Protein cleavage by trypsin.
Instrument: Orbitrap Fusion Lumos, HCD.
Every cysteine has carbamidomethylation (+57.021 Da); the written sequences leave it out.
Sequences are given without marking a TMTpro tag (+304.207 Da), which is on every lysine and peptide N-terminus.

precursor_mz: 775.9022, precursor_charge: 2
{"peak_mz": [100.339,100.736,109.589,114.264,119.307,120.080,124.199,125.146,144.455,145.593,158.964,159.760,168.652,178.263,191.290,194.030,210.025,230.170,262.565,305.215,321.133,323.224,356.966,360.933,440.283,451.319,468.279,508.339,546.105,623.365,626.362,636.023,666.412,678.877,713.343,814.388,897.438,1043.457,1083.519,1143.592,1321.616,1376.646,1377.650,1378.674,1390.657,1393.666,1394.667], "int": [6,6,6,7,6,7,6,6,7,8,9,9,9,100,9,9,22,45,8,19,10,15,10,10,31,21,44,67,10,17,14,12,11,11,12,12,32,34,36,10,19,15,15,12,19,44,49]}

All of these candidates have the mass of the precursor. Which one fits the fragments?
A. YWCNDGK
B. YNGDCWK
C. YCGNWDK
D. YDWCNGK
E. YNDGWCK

It's A: YWCNDGK. b and y ion matches: 8 for A, 3 for B, 3 for C, 5 for D and 3 for E.

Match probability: 99%
Peak assignments:
y1: 451.319
y2: 508.339
y3: 623.365
y5: 897.438
y6: 1083.519
b1: 468.279
b3: 814.388
b5: 1043.457
a1: 440.283
a2: 626.362
cleaved tag: 305.215